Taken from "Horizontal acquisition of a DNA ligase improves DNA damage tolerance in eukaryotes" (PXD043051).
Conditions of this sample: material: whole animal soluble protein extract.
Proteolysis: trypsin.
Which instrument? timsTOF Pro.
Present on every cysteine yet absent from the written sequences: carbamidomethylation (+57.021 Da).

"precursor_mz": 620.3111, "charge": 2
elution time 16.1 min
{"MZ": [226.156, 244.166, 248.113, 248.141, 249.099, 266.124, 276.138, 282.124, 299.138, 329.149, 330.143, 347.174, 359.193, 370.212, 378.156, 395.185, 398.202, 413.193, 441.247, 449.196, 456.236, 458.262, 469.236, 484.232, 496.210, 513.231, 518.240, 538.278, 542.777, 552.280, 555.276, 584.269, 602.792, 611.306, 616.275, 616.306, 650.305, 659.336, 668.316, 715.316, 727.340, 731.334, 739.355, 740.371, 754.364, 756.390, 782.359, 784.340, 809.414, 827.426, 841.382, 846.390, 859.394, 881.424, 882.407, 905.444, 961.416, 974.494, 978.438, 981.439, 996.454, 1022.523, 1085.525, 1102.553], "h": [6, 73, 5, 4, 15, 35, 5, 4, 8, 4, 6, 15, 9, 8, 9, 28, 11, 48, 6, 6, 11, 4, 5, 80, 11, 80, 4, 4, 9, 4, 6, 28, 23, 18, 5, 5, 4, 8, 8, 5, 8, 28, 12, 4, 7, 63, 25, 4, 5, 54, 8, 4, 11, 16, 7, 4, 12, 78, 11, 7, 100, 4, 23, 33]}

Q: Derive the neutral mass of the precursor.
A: 1238.608 Da, calculated as (m/z − 1.00728) × 2.

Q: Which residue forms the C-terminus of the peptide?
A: K = lysine.

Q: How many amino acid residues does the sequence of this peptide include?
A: The peptide has 11 residues.

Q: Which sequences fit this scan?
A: HQFAPSNVDPK
Probability: 0.99

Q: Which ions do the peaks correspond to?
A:
244.166  y2+
359.193  y3+
458.262  y4+
659.336  y6+
756.390  y7+
827.426  y8+
974.494  y9+
1102.553  y10+
266.124  b2+
413.193  b3+
484.232  b4+
668.316  b6+
782.359  b7+
881.424  b8+
996.454  b9+
226.156  y2-H2O+
555.276  y5-NH3+
739.355  y7-NH3+
809.414  y8-H2O+
1085.525  y10-NH3+
542.777  y10-H2O++
248.113  b2-H2O+
249.099  b2-NH3+
395.185  b3-H2O+
650.305  b6-H2O+
978.438  b9-H2O+
456.236  a4+
754.364  a7+
611.306  prec-H2O++
347.174  internal QFA
398.202  internal PSNV
513.231  internal PSNVD

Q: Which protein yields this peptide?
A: Class II aldolase/adducin N-terminal domain-containing protein (EDS130_LOCUS2695, A0A813PZC4, Adineta ricciae), residues 479 to 489; number of other genes with the same peptide: 11.

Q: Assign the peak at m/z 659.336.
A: m/z 659.336 is y6+: the last 6 residues (SNVDPK), charge 1+.